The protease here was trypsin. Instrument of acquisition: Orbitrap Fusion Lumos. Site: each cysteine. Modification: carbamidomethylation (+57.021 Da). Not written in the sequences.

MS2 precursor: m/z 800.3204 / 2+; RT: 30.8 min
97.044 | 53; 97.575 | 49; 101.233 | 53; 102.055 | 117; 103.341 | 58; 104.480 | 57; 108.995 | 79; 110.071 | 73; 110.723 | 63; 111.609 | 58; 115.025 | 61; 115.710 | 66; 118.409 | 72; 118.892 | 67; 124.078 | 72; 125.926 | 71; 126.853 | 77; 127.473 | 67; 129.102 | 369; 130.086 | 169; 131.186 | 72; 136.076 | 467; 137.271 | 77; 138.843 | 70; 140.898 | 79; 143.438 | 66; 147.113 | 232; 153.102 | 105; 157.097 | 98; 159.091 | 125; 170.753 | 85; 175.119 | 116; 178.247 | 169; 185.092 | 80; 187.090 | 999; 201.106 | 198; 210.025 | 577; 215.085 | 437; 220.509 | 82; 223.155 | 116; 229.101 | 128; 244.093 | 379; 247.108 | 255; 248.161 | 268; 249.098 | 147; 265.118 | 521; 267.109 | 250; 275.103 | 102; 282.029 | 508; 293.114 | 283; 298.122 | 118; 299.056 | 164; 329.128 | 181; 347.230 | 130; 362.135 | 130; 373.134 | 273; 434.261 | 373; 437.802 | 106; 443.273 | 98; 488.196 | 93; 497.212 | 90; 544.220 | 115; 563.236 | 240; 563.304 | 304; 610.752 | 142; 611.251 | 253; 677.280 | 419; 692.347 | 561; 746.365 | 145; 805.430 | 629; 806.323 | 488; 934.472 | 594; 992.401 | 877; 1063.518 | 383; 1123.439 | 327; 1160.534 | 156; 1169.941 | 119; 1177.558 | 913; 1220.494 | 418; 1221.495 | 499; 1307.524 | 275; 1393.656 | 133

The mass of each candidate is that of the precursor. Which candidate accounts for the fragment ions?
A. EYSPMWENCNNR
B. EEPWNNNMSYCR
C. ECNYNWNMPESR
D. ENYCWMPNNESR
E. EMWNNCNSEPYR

The peptide is EYSPMWENCNNR (A). Matched b and y ions stand at 10 for A, 1 for B, 1 for C, 2 for D and 1 for E.

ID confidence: 0.99
Peak labels: {"a1": 102.055, "Y immonium": 136.076, "W immonium": 159.091, "y1": 175.119, "a2": 265.118, "b2-H2O": 275.103, "b2": 293.114, "b3-H2O": 362.135, "y7-NH3++": 488.196, "int PMWE": 544.220, "y4": 563.236, "y9++": 610.752, "y5": 677.280, "y6": 806.323, "y7": 992.401, "y8": 1123.439, "y9": 1220.494, "y9 13C": 1221.495, "y10": 1307.524}